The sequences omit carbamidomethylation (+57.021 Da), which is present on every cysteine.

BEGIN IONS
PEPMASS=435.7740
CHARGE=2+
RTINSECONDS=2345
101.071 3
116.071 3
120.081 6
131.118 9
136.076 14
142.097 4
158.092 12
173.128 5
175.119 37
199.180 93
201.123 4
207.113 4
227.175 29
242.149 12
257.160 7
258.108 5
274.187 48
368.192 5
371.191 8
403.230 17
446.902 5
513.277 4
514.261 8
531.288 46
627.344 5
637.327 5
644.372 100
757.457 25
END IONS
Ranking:
- LLLQEVR (confidence 0.99)
Modifications: none
Molecular formula: C39H71N11O11
Intensity explained: 88%
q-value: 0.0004
Source protein: Pregnancy zone protein (Pzp, Q61838)
Location: 1316-1322
Protein's organism: Mus musculus
Precursor neutral mass: 869.533 Da
Stretches of unproven order: none
Peaks accounted for: 101.071 = Imm-Q | 158.092 = y1-17 | 175.119 = y1 | 199.180 = a2 | 227.175 = b2 | 242.149 = internal LQ | 257.160 = y2-17 | 258.108 = internal QE | 274.187 = y2 | 371.191 = internal LQE | 403.230 = y3 | 513.277 = y4-18 | 514.261 = y4-17 | 531.288 = y4 | 627.344 = y5-17 | 644.372 = y5 | 757.457 = y6

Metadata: Taxon: Mus musculus. Sample details: strain: CD1; material: plasma; extract: heparin-bound fraction; health: normal pancreas. Enzymatic digestion was performed using trypsin. Data were collected on Q Exactive.